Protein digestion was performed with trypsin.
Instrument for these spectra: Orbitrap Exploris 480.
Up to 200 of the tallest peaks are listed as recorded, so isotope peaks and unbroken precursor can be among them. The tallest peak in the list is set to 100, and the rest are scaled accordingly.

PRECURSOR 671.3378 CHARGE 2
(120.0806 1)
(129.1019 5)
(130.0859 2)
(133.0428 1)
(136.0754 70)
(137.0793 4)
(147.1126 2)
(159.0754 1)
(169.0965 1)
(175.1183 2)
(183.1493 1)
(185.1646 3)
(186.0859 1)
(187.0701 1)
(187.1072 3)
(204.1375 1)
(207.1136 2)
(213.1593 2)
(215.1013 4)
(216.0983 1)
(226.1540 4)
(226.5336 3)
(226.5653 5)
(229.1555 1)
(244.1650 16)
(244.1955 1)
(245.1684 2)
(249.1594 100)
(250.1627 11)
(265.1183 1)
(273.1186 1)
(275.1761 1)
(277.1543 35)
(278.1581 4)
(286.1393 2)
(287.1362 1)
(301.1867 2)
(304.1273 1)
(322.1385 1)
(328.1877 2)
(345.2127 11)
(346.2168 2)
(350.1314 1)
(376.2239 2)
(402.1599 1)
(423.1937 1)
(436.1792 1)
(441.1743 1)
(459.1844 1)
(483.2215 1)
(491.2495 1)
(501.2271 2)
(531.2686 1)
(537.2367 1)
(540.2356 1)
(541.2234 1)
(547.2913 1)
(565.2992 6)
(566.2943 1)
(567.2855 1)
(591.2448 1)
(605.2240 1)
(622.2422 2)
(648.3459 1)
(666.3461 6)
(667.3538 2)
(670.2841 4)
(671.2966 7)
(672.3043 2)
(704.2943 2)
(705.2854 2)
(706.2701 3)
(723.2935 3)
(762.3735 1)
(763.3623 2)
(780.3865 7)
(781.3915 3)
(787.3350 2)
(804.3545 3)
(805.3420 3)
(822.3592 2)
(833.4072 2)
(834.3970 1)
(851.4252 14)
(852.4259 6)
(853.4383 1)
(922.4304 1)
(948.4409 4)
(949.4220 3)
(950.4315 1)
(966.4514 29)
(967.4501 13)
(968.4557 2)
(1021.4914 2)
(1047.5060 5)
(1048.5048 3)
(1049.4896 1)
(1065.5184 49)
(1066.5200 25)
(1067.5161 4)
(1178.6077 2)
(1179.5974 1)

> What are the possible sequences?
YIVDANTGYTPK, 0.99

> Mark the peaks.
147.1126 y1, 244.1650 y2, 345.2127 y3, 565.2992 y5, 666.3461 y6, 780.3865 y7, 851.4252 y8, 966.4514 y9, 1065.5184 y10, 1178.6077 y11, 277.1543 b2, 376.2239 b3, 491.2495 b4, 834.3970 b8, 129.1019 y1-H2O, 130.0859 y1-NH3, 226.1540 y2-H2O, 328.1877 y3-NH3, 547.2913 y5-H2O, 762.3735 y7-H2O, 763.3623 y7-NH3, 833.4072 y8-H2O, 948.4409 y9-H2O, 949.4220 y9-NH3, 1047.5060 y10-H2O, 249.1594 a2, 159.0754 TG internal, 185.1646 IV-CO internal, 186.0859 AN internal, 187.0701 DA internal, 187.1072 VD-CO internal, 213.1593 IV internal, 215.1013 VD internal, 216.0983 NT internal, 265.1183 YT internal, 273.1186 NTG internal, 286.1393 VDA internal, 287.1362 ANT internal, 304.1273 TGY-H2O internal, 322.1385 TGY internal, 402.1599 DANT internal, 436.1792 NTGY internal, 136.0754 immonium Y, 137.0793 immonium Y iso1, 245.1684 y2 iso1, 250.1627 a2 iso1, 278.1581 b2 iso1, 346.2168 y3 iso1, 667.3538 y6 iso1, 781.3915 y7 iso1, 852.4259 y8 iso1, 950.4315 y9-NH3 iso1, 967.4501 y9 iso1, 968.4557 y9 iso2, 1048.5048 y10-H2O iso1, 1066.5200 y10 iso1, 1067.5161 y10 iso2

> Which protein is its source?
Dipeptide epimerase (CBS1_07575, A0ABX5QT33), residues 185 to 196.

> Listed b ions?
b2, b3, b4 and b8.